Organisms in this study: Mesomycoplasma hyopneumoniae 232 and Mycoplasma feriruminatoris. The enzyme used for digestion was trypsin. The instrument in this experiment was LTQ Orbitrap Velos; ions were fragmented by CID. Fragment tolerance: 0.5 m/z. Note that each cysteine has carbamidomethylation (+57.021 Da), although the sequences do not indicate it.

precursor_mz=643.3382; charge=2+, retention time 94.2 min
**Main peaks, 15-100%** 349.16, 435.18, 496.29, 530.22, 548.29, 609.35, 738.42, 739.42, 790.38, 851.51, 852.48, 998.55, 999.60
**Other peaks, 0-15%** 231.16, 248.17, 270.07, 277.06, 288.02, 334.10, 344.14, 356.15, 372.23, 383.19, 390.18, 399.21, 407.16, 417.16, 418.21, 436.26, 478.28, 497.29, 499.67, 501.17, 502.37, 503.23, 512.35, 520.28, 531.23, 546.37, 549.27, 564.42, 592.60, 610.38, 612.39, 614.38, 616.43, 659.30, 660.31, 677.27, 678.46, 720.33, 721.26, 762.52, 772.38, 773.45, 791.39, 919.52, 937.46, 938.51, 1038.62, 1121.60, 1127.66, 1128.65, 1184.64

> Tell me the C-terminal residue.
Lysine, i.e. K.

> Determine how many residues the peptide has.
11 residues.

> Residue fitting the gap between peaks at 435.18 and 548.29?
It works out to 113.11, which fits leucine or isoleucine (L/I) (residue mass 113.08).

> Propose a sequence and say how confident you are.
TGEFLEIFTTK
Conf.: 99%
Alternatives: none in contention

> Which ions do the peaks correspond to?
y2 (248.17) | y3 (349.16) | y4 (496.29) | y5 (609.35) | y6 (738.42) | y7 (851.51) | y8 (998.55) | y9 (1127.66) | y9^2 (564.42) | y10 (1184.64) | b3 (288.02) | b4 (435.18) | b5 (548.29) | b6 (677.27) | b7 (790.38) | b8 (937.46) | b9 (1038.62) | y2-17 (231.16) | y4-18 (478.28) | y6-18 (720.33) | b3-18 (270.07) | b4-18 (417.16) | b5-18 (530.22) | b6-18 (659.30) | b7-18 (772.38) | b8-18 (919.52) | b10-18 (1121.60) | a4 (407.16) | a5 (520.28) | b4-18 isotope (418.21) | b4 isotope (436.26) | y4 isotope (497.29) | b5-18 isotope (531.23) | b5 isotope (549.27) | y5 isotope (610.38) | b6-18 isotope (660.31) | b6 isotope (678.46) | y6-18 isotope (721.26) | y6 isotope (739.42) | b7-18 isotope (773.45) | b7 isotope (791.39) | y7 isotope (852.48) | b8 isotope (938.51) | y8 isotope (999.60) | y9 isotope (1128.65)

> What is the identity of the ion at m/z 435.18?
m/z 435.18 is assigned as b4, that is, the first 4 residues (TGEF), charge 1+.

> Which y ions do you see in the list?
y2, y3, y4, y5, y6, y7, y8, y9 and y10.

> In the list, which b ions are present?
b3, b4, b5, b6, b7, b8 and b9.